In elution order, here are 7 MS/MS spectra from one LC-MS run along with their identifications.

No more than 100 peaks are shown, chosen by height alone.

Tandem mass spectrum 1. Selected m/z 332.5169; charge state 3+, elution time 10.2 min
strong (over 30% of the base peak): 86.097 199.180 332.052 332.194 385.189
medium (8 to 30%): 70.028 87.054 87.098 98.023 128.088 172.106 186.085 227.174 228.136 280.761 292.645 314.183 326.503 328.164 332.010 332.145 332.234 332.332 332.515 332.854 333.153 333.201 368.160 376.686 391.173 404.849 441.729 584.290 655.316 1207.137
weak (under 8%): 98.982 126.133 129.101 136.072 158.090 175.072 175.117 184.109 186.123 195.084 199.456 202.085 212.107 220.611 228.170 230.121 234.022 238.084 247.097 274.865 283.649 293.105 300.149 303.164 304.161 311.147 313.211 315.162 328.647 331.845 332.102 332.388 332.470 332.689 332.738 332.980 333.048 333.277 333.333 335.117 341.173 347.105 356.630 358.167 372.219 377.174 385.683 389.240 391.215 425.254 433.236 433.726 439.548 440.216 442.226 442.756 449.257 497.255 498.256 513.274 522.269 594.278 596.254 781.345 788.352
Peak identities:
  86.097 imm(L/I)
  385.189 y8++
  199.180 a2
  227.174 b2
  441.729 y9++
  328.164 y7++
  186.085 int NA
  584.290 y6
  292.645 y6++
  655.316 y7
  87.054 imm(N)
  332.515 p+++
  283.649 y6-H2O++
  497.255 y5
  442.226 y9++ isotope
  158.090 y1-NH3
  212.107 y4-NH3++
  175.117 y1
  498.256 y5 isotope
Best candidate: ILNASGHAGR 0.98
PTMs: none
Calculated mass: 994.5308 Da
Explained intensity: 40%
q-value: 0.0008
Neutral mass: 994.529 Da

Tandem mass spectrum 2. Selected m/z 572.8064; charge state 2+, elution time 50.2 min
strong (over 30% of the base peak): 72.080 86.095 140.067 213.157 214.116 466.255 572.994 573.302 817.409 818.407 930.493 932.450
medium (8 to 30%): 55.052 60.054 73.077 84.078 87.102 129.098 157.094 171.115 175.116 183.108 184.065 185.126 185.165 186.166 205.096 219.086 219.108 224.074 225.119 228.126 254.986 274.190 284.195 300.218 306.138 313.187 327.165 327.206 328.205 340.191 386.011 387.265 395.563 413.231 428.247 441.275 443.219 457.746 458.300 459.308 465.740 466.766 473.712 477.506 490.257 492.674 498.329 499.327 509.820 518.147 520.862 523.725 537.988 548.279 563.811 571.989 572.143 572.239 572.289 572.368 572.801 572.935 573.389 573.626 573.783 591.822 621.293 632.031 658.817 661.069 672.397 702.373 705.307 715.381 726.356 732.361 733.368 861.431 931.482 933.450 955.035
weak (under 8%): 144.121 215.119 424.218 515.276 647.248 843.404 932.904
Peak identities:
  72.080 imm(V)
  817.409 y7
  214.116 b3
  818.407 y7 isotope
  86.095 imm(L/I)
  930.493 y8
  465.740 y8++
  702.373 y6
  387.265 y3
  274.190 y2
  175.116 y1
  284.195 int ALV
  327.206 b4
  441.275 y4-NH3
  458.300 y4
  215.119 b3 isotope
  515.276 y9++
  424.218 b5-H2O
Best candidate: GGVIDEDALVR via the M+1 peak 0.85; or IVAELESPMR 0.10
More than one sequence is compatible with the scan.
PTMs: none
Calculated mass: 1142.5932 Da
Explained intensity: 26%
Neutral mass: 1143.598 Da (M+1 peak)

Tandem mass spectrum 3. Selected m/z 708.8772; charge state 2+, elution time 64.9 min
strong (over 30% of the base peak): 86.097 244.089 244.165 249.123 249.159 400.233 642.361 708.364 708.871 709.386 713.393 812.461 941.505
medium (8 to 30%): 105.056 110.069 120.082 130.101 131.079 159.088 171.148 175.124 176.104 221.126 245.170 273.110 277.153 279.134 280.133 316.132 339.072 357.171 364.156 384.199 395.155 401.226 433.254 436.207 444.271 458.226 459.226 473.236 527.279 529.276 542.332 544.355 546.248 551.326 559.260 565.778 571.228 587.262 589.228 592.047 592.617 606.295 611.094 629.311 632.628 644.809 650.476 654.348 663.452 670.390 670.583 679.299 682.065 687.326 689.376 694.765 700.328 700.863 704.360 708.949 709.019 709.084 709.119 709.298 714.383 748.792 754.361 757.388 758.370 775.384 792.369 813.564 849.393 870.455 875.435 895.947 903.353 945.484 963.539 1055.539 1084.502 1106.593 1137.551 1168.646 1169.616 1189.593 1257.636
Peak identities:
  249.123 b2
  400.233 y3
  713.393 y6
  86.097 imm(L/I)
  642.361 y5
  941.505 y8
  812.461 y7
  221.126 a2
  775.384 b7
  529.276 y4
  757.388 b7-H2O
  459.226 b4-NH3
  1055.539 y9
  120.082 imm(F)
  704.360 b6
  687.326 b6-NH3
  758.370 b7-NH3
  870.455 b8-H2O
  1168.646 y10
Best candidate: TFLNEVAIEPQR 0.99
PTMs: none
Calculated mass: 1415.7409 Da
Explained intensity: 26%
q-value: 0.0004
Neutral mass: 1415.740 Da

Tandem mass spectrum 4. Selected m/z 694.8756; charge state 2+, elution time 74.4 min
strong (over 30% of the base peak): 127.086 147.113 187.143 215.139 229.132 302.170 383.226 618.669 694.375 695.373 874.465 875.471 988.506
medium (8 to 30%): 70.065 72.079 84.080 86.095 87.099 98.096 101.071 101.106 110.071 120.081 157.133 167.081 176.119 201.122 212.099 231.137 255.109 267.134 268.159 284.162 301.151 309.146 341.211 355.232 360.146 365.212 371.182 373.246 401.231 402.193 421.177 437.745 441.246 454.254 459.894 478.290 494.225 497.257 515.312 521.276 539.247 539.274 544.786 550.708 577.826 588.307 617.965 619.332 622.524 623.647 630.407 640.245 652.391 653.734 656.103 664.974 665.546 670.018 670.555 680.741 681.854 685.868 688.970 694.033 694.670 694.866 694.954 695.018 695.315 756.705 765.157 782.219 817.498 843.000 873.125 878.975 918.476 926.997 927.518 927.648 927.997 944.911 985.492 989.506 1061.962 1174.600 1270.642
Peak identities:
  187.143 a2
  874.465 y8
  383.226 b4-H2O
  302.170 b3
  988.506 y9
  875.471 y8 isotope
  147.113 y1
  215.139 b2
  84.080 imm(K-NH3)
  120.081 imm(F)
  1174.600 y11
  72.079 imm(V)
  86.095 imm(L/I)
  70.065 imm(P)
  515.312 y5
  301.151 int SVN
  437.745 y8++
  989.506 y9 isotope
  284.162 b3-H2O
  685.868 p-H2O++
  373.246 a4
  401.231 b4
  1270.642 y12-NH3
  101.106 imm(K)
Best candidate: TLSVNPFDPSALK 0.99
PTMs: none
Calculated mass: 1387.7347 Da
Explained intensity: 36%
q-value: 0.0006
Neutral mass: 1387.737 Da

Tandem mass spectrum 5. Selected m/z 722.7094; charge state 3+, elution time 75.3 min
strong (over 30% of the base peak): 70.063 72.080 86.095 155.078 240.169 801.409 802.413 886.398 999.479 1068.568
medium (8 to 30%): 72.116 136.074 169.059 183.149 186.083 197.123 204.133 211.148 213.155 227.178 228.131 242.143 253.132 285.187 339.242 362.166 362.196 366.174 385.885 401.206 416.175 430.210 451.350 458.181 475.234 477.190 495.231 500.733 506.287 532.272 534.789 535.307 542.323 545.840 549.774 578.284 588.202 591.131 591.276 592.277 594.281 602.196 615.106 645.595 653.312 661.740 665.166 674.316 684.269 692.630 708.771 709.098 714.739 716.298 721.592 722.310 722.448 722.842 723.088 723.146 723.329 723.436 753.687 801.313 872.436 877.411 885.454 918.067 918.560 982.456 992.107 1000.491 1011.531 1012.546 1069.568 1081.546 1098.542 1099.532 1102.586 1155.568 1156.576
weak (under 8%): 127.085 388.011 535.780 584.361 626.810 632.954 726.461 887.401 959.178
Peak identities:
  72.080 imm(V)
  86.095 imm(L/I)
  801.409 y8
  886.398 b7
  999.479 b8
  1068.568 y11
  802.413 y8 isotope
  70.063 imm(P)
  1155.568 b10
  1000.491 b8 isotope
  1011.531 y10
  204.133 y2
  401.206 y8++
  366.174 b3
  1098.542 b9
  362.196 y4
  594.281 b5
  549.774 b9++
  1069.568 y11 isotope
  591.276 y6
  534.789 y11++
  362.166 b6++
  506.287 y10++
  136.074 imm(Y)
  1156.576 b10 isotope
  578.284 b10++
  626.810 b11++
  887.401 b7 isotope
Best candidate: EHVEVEYIVGPIPINDGTGK 0.98
PTMs: none
Calculated mass: 2165.1004 Da
Explained intensity: 46%
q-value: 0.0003
Neutral mass: 2165.106 Da

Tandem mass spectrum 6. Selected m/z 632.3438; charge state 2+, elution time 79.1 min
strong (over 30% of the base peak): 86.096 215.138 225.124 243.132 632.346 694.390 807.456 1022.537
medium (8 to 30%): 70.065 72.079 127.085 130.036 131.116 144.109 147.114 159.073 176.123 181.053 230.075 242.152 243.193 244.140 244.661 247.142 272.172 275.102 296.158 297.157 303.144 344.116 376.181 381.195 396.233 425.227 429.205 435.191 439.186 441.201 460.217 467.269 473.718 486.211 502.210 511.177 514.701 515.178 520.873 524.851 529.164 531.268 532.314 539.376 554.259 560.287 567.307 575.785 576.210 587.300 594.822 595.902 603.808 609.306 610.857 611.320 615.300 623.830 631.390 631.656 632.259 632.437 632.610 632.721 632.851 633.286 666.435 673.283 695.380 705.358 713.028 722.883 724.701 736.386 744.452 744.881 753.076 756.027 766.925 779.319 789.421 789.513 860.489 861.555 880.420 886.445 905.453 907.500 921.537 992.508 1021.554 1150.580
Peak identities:
  86.096 imm(L/I)
  243.132 b2
  215.138 a2
  225.124 b2-H2O
  70.065 imm(P)
  272.172 y2
  1021.554 y9
  532.314 y4
  486.211 b5
  623.830 p-NH3++
  575.785 y10++
  72.079 imm(V)
  992.508 b9
  907.500 y7
  1150.580 y10
Best candidate: IEGGEFVFLPR 0.98
PTMs: none
Calculated mass: 1262.6659 Da
Explained intensity: 25%
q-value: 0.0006
Neutral mass: 1262.673 Da

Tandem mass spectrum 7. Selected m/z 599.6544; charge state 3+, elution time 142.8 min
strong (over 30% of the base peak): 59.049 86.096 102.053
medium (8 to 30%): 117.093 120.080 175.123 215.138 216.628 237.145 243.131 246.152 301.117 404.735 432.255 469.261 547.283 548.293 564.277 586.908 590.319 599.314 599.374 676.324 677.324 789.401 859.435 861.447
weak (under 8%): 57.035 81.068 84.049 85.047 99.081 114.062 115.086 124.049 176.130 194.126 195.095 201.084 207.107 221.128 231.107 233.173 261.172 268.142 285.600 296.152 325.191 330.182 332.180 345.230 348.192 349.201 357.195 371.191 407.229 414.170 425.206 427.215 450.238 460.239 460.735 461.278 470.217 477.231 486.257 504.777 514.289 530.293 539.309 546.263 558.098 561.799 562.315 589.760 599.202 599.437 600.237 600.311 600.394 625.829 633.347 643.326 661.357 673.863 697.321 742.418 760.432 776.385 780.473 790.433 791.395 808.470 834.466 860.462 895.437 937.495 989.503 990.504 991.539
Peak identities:
  86.096 imm(L/I)
  676.324 y6
  547.283 y5
  432.255 y4
  246.152 y2
  120.080 imm(F)
  789.401 y7
  677.324 y6 isotope
  216.628 y4++
  221.128 a2
  990.504 y9 isotope
  345.230 y3
  477.231 int SFLE
  348.192 b3
  989.503 y9
  937.495 b8
  530.293 b5-H2O
  330.182 b3-H2O
  790.433 b7-H2O
  808.470 b7
  860.462 y8
  461.278 b4
Best candidate: FTVLSFLEALEDSVAR 0.99
PTMs: none
Calculated mass: 1795.9356 Da
Explained intensity: 36%
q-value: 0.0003
Neutral mass: 1795.941 Da

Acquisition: Taxonomy: Morus alba. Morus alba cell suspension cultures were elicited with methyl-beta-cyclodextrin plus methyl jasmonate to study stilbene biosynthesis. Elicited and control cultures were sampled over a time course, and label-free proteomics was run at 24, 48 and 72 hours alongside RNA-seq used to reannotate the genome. Sample conditions: material: suspension culture cells; extract: total protein, phenol extraction, tryptic digest. Digestion was done with trypsin. Mass spectrometer 6550 iFunnel Q-TOF LC/MS, fragmentation CID.